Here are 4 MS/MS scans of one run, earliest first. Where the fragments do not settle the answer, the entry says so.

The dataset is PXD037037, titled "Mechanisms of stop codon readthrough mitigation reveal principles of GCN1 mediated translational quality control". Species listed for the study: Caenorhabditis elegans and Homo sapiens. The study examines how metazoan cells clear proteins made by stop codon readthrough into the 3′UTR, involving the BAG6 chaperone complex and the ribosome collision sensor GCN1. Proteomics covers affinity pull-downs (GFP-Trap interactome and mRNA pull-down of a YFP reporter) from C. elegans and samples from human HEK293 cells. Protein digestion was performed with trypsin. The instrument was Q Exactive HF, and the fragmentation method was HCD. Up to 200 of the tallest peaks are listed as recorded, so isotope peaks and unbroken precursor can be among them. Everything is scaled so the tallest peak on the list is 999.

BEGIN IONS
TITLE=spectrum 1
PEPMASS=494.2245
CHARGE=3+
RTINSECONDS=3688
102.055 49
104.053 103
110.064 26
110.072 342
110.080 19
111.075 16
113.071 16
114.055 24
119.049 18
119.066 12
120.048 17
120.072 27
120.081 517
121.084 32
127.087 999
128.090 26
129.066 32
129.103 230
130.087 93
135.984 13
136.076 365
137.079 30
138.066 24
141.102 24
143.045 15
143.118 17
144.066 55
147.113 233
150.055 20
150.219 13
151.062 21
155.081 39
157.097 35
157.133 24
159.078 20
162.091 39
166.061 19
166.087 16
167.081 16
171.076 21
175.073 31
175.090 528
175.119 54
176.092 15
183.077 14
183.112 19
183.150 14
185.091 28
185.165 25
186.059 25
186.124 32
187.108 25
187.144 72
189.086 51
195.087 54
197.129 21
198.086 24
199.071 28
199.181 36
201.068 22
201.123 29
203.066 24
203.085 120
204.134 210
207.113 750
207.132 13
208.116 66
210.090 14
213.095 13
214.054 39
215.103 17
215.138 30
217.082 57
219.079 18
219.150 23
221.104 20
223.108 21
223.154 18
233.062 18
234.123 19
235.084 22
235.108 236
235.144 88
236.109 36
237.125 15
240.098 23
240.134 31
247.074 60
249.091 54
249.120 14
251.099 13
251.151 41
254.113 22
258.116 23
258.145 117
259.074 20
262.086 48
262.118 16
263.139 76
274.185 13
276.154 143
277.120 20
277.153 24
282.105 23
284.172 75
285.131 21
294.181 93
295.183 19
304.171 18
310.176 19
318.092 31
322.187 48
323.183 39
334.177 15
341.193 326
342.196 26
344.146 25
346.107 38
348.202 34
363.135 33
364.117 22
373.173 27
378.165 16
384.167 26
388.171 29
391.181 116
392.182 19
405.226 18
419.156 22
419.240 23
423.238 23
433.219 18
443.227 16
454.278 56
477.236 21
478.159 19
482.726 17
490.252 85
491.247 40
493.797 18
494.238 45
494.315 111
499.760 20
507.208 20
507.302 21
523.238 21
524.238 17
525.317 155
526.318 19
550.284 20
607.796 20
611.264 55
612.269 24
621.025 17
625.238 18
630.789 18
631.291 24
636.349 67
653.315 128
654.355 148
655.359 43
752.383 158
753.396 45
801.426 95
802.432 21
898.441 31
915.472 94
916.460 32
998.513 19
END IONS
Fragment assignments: 102.055 [imm. E]; 104.053 [imm. M]; 110.072 [imm. H]; 111.075 [imm. H 13C]; 120.081 [imm. F]; 121.084 [imm. F 13C]; 129.103 [y1-H2O]; 130.087 [y1-NH3]; 147.113 [y1]; 175.090 [a2]; 176.092 [a2 13C]; 186.124 [y2-H2O]; 187.108 [y2-NH3]; 203.085 [b2]; 204.134 [y2]; 322.187 [int. ALH]; 323.183 [y3-H2O]; 341.193 [y3]; 342.196 [y3 13C]; 346.107 [int. DTM[Oxidation]-H2O]; 363.135 [int. TM[Oxidation]N]; 364.117 [int. DTM[Oxidation]]; 419.156 [b4]; 454.278 [y4]; 478.159 [int. DTM[Oxidation]N]; 523.238 [y9-NH3++]; 525.317 [y5]; 526.318 [y5 13C]; 630.789 [y11-H2O++]; 631.291 [y11-H2O++ 13C]; 636.349 [y6-H2O]; 654.355 [y6]; 655.359 [y6 13C]; 801.426 [y7]; 802.432 [y7 13C]; 898.441 [y8-NH3]; 915.472 [y8]
Possible identities:
- AMDTM[Oxidation]NFEALHGK - firm, 99%

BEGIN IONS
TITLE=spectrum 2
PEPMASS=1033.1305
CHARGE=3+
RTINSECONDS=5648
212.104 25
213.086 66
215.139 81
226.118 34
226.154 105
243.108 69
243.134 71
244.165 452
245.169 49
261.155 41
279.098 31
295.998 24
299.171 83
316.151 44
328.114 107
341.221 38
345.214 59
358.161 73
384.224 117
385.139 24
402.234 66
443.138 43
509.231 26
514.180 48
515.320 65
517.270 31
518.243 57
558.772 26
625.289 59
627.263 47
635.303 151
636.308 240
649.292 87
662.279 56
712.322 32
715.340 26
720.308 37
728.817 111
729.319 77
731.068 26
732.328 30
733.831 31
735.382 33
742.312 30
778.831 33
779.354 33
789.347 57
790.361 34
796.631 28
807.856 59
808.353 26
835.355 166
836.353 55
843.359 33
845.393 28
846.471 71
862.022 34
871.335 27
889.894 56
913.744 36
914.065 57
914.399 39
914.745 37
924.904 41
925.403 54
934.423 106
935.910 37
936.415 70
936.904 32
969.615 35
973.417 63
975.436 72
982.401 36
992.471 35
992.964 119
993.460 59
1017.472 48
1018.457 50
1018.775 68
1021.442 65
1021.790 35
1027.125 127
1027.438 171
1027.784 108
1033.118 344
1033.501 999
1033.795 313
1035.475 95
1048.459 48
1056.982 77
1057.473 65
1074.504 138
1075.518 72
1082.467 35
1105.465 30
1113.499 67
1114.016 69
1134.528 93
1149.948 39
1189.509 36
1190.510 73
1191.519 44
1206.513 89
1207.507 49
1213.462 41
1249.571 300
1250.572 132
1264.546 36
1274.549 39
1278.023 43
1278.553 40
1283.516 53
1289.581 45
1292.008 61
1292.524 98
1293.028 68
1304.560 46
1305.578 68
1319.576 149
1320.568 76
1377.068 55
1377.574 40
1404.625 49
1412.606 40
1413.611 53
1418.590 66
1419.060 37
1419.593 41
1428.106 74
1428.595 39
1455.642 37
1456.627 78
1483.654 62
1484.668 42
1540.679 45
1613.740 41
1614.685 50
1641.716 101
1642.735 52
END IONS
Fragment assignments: 215.139 [a2]; 243.134 [b2]; 261.155 [y2]; 358.161 [b3]; 517.270 [y6]; 712.322 [y15-H2O++]; 871.335 [b8]; 935.910 [y19++]; 936.415 [y19++ 13C]; 992.471 [y20++]; 992.964 [y20++ 13C]; 993.460 [y20++ 13C2]; 1027.125 [parent-NH3+++]; 1048.459 [y21-NH3++]; 1056.982 [y21++]; 1074.504 [y12]; 1113.499 [y22++]; 1418.590 [b28++]
Possible identities:
- LEDPDDGELEIDVTNDDHPSTASNGGAANK isolated at M+1 - tentative, 40%
- LEDPDDGELEIDVTNDDHPSTASN[Deamidated]GGAANK - speculative, 25%
- LEDPDDGELEIDVTN[Deamidated]DDHPSTASNGGAANK - speculative, 10%
The extra dalton could be deamidation or an isotope peak.

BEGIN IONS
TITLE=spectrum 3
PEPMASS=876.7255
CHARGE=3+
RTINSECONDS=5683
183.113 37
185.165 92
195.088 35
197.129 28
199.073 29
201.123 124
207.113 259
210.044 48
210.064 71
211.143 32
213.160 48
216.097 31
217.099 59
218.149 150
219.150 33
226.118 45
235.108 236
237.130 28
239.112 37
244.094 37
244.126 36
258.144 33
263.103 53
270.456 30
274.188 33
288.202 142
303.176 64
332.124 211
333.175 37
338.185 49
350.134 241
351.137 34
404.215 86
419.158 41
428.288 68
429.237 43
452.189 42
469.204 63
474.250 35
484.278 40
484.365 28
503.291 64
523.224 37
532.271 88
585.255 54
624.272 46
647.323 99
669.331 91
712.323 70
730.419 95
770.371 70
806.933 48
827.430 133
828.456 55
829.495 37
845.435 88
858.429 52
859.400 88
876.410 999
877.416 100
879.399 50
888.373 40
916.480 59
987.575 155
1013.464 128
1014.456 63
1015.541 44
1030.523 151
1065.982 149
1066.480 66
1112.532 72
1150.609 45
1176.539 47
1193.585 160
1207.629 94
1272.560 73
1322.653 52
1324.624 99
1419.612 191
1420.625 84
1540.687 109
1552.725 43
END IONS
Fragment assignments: 201.123 [y2-NH3]; 207.113 [a2]; 217.099 [b2-H2O]; 218.149 [y2]; 235.108 [b2]; 332.124 [b3-H2O]; 333.175 [y3]; 338.185 [int. THV]; 350.134 [b3]; 351.137 [b3 13C]; 404.215 [y4]; 452.189 [int. HQAD]; 532.271 [y5]; 669.331 [y6]; 770.371 [y7]; 1013.464 [y9]; 1065.982 [y19++]; 1066.480 [y19++ 13C]; 1112.532 [y10]; 1272.560 [y11]
Possible identities:
- FSDFSATDTHVFC[Carbamidomethyl]VNETHQADAK isolated at M+1 - firm, 99%

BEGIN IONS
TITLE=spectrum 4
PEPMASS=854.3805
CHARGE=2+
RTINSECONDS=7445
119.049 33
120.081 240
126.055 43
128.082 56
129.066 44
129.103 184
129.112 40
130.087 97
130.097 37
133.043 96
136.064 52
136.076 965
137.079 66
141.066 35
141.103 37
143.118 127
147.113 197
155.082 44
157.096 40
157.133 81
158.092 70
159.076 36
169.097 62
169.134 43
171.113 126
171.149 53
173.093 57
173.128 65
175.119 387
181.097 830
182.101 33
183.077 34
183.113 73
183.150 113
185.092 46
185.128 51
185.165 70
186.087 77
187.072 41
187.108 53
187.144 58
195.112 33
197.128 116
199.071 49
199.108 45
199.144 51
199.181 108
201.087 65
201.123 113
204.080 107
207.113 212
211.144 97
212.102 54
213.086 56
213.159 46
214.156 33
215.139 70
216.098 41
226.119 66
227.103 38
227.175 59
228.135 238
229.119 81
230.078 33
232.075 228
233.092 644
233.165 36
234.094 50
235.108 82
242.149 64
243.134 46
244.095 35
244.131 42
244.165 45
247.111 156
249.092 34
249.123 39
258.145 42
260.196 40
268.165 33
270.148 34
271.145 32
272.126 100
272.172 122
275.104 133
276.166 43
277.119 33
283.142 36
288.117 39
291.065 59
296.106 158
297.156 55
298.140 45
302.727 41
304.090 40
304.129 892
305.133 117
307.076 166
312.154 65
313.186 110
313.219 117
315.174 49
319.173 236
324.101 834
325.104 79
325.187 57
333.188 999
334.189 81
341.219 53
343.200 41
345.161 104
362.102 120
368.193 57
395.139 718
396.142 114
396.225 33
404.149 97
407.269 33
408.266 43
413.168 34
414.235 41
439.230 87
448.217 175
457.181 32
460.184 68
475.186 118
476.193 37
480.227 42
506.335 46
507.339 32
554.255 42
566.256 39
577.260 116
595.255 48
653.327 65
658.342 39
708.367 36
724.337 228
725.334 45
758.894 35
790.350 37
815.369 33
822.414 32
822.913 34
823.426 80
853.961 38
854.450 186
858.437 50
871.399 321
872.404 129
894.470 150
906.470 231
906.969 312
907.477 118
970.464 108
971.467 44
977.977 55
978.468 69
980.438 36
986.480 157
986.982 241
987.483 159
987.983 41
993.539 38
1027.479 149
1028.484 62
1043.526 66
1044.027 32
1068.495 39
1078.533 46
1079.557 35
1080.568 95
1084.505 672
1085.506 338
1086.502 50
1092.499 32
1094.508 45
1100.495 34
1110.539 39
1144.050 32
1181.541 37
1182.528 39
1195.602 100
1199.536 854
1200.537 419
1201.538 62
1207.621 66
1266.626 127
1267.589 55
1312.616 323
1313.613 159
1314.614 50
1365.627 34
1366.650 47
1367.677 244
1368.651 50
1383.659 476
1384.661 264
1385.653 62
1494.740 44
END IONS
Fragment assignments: 120.081 [imm. F]; 129.103 [int. GV-CO]; 129.112 [imm. R]; 133.043 [imm. C(cam)]; 136.076 [imm. Y]; 137.079 [imm. Y 13C]; 141.066 [int. GT-H2O]; 157.096 [int. GV]; 157.133 [int. AL-CO]; 158.092 [y1-NH3]; 159.076 [int. GT]; 175.119 [y1]; 185.128 [int. AL]; 201.123 [int. LD-CO]; 204.080 [int. C[Carbamidomethyl]A-CO]; 229.119 [int. LD]; 230.078 [int. DGG]; 232.075 [int. C[Carbamidomethyl]A]; 249.123 [int. FE-CO]; 276.166 [y2]; 277.119 [int. FE]; 296.106 [a2]; 315.174 [y3-H2O]; 324.101 [b2]; 325.104 [b2 13C]; 333.188 [y3]; 334.189 [y3 13C]; 345.161 [int. C[Carbamidomethyl]AL]; 395.139 [b3]; 396.142 [b3 13C]; 448.217 [y4]; 460.184 [int. C[Carbamidomethyl]ALD]; 577.260 [y5]; 871.399 [y7]; 872.404 [y7 13C]; 970.464 [y8]; 971.467 [y8 13C]; 1027.479 [y9]; 1028.484 [y9 13C]; 1084.505 [y10]; 1085.506 [y10 13C]; 1086.502 [y10 13C2]; 1199.536 [y11]; 1200.537 [y11 13C]; 1201.538 [y11 13C2]; 1312.616 [y12]; 1313.613 [y12 13C]; 1314.614 [y12 13C2]; 1383.659 [y13]; 1384.661 [y13 13C]
Possible identities:
- YC[Carbamidomethyl]ALDGGVFFEDGTR isolated at M+1 - tentative, 50%
- YC[Carbamidomethyl]AIDGGVFFEDGTR isolated at M+1 - tentative, 50%
The sequence fits with Ile and with Leu.